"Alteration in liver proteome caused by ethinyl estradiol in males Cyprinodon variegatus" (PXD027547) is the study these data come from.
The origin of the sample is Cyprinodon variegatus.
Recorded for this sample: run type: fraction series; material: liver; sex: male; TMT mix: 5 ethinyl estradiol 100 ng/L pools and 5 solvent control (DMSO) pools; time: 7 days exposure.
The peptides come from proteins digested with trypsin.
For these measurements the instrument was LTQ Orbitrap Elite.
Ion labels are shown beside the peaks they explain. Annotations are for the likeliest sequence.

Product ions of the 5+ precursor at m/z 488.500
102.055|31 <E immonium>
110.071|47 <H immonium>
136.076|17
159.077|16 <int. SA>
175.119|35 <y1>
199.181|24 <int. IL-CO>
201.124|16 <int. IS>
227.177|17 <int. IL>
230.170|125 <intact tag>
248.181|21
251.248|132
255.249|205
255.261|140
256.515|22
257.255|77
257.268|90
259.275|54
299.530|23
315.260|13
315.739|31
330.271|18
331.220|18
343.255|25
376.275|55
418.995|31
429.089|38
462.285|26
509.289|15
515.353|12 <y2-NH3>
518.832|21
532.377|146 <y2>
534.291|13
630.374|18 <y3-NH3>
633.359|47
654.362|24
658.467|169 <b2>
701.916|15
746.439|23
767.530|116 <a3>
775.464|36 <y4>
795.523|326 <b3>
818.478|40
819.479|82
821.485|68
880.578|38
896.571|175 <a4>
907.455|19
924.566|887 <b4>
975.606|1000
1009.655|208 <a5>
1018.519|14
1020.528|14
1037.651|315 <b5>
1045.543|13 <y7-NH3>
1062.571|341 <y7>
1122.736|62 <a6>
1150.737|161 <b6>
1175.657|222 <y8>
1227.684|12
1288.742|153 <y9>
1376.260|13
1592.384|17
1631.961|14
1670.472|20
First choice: [+229.1629]-AK[+229.1629]HEILLISAEQDK[+229.1629]R
Assignment confidence: almost certain, 99%
Modifications: a TMT 6/10/11-plex tag on the N-terminus, a TMT 6/10/11-plex tag on K2 and a TMT 6/10/11-plex tag on K14; Monoisotopic mass: 2437.4625 Da; Share of listed intensity explained: 59%; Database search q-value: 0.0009; Order not fixed by the main ion series: A1-K2, S9-E11, Q12-D13